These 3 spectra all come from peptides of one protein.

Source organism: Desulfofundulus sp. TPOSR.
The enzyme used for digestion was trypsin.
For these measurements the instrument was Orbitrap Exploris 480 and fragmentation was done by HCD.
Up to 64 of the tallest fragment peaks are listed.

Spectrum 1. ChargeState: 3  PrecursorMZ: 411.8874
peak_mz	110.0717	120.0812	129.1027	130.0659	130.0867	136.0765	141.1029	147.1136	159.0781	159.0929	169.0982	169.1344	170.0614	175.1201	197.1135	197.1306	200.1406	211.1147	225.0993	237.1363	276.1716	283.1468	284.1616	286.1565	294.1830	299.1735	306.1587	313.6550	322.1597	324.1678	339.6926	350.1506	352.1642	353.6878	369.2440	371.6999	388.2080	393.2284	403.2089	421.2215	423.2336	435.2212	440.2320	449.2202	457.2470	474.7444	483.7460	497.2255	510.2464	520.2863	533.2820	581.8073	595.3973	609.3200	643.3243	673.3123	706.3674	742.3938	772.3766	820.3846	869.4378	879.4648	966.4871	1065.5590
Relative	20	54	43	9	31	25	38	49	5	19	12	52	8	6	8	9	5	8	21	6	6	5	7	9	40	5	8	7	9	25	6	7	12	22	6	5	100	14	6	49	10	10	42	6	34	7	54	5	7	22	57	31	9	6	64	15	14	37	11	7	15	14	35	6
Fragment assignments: immonium H at 110.0717, immonium F at 120.0812, y1-H2O at 129.1027, y1-NH3 at 130.0867, immonium Y at 136.0765, a2 at 141.1029, y1 at 147.1136, immonium W at 159.0929, b2 at 169.0982, int PV-CO at 169.1344, int PV at 197.1306, int SH at 225.0993, int HV at 237.1363, y2-H2O at 276.1716, int PVS at 284.1616, int VW at 286.1565, y2 at 294.1830, int VSH-H2O at 306.1587, y4-NH3++ at 313.6550, int VSH at 324.1678, int WY at 350.1506, y5++ at 371.6999, y9+++ at 388.2080, int PVSH at 421.2215, y6++ at 440.2320, int VWY at 449.2202, y3 at 457.2470, y7-H2O++ at 474.7444, y7++ at 483.7460, int SHVW at 510.2464, int PVSHV at 520.2863, y8++ at 533.2820, y9++ at 581.8073, y4 at 643.3243, int PVSHVW at 706.3674, y5 at 742.3938, y6 at 879.4648, y7 at 966.4871, y8 at 1065.5590
Candidate peptides:
- APVSHVWYFK: almost certain, 99%

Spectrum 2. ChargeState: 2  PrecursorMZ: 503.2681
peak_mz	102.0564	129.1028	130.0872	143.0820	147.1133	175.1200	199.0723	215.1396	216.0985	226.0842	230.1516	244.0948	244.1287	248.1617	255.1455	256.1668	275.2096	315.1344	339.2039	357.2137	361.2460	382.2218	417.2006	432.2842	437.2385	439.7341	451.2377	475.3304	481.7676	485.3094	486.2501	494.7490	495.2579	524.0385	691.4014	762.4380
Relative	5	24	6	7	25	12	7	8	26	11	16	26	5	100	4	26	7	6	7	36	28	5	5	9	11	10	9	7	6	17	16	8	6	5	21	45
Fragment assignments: immonium E at 102.0564, y1-H2O at 129.1028, y1-NH3 at 130.0872, y1 at 147.1133, a2 at 216.0985, b2-H2O at 226.0842, y2-H2O at 230.1516, b2 at 244.0948, int DK at 244.1287, y2 at 248.1617, b3 at 315.1344, y8-H2O++ at 437.2385, y4 at 475.3304, p-NH3++ at 494.7490, y6 at 691.4014, y7 at 762.4380
Candidate peptides:
- NEATDKVTK: almost certain, 99%

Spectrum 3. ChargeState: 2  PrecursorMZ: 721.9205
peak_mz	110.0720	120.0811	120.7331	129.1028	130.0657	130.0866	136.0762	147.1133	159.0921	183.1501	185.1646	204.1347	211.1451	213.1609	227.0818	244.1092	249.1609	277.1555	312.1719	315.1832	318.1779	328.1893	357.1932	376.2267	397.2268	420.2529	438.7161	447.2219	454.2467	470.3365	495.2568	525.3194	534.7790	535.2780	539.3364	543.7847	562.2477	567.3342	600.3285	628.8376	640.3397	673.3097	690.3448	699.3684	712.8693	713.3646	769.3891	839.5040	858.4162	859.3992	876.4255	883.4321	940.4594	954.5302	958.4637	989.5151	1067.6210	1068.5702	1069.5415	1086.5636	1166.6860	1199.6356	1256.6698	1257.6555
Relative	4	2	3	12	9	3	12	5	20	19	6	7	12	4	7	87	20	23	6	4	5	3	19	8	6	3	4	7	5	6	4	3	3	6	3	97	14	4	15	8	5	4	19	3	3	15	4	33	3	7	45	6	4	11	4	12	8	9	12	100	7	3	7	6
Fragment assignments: y1-H2O at 129.1028, y1-NH3 at 130.0866, immonium Y at 136.0762, y1 at 147.1133, a2 at 249.1609, b2 at 277.1555, b3 at 376.2267, y8++ at 420.2529, y4 at 470.3365, y8 at 839.5040, y9 at 954.5302, y10 at 1067.6210, y11 at 1166.6860
Candidate peptides:
- YIVIDPGNTPLIK: almost certain, 99%

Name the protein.
DNA-directed RNA polymerase subunit beta' (rpoC, A0A1M6LZ86, Desulfofundulus thermosubterraneus).

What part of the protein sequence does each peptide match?
APVSHVWYFK (99-108), YIVIDPGNTPLIK (134-146), NEATDKVTK (662-670).

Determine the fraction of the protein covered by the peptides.
That is 32 of 1169 residues, so 3%.